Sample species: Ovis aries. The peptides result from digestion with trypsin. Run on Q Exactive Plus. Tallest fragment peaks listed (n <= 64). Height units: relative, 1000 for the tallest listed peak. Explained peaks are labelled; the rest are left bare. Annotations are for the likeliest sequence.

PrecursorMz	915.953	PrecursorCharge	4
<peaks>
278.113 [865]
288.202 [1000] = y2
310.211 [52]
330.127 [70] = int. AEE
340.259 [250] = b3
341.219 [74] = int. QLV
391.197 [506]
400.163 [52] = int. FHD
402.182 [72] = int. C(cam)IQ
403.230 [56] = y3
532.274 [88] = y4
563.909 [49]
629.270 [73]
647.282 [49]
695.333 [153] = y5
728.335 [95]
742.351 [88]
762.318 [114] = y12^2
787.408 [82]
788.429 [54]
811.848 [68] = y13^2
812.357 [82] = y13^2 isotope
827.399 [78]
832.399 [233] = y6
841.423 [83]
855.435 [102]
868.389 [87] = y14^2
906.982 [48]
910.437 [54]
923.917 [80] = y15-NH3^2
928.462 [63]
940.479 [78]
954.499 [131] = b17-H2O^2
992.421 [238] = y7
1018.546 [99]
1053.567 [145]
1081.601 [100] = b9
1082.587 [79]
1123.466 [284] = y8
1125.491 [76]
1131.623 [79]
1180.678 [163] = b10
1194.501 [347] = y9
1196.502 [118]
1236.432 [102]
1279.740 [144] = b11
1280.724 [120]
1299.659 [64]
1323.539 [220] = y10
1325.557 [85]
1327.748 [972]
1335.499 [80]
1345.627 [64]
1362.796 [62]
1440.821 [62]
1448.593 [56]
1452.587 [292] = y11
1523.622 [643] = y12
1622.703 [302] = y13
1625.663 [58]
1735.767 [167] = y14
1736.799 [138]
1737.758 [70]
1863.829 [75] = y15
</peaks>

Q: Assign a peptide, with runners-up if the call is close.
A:
#1 LLLLTQFHDVVTGSC(cam)IQLVAEEAMC(cam)HYEDIR: 0.99

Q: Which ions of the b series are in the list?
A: b3, b9, b10 and b11.